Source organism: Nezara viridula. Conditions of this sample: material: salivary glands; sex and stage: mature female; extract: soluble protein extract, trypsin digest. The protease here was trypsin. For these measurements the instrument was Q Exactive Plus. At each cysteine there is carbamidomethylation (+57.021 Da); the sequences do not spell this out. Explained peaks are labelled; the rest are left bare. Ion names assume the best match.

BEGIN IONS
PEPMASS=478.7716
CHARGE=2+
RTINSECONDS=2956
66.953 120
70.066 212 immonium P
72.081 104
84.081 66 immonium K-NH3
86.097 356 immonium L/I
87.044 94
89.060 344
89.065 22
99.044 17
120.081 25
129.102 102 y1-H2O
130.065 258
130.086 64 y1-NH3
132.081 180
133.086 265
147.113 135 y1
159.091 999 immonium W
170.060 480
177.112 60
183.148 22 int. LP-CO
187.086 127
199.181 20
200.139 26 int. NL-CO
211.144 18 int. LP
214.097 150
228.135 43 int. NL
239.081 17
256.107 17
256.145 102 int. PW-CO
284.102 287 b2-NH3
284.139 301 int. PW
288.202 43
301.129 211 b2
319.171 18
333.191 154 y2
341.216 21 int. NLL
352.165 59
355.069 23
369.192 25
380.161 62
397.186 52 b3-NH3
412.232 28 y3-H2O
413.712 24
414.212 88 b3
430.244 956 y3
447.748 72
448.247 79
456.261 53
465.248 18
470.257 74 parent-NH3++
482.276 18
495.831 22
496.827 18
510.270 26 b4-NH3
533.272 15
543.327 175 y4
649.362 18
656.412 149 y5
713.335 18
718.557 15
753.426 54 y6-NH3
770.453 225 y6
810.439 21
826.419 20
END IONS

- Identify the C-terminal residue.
  Residue: lysine (K).

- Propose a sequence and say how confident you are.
  WNLLPWK
ID confidence: 99%

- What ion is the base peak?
  m/z 159.091 is due to immonium W, that is, the immonium ion of tryptophan.

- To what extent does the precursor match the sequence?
  By calculation the m/z is 478.7713, which means an error of +0.7 ppm.

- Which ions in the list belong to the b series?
  b2 and b3.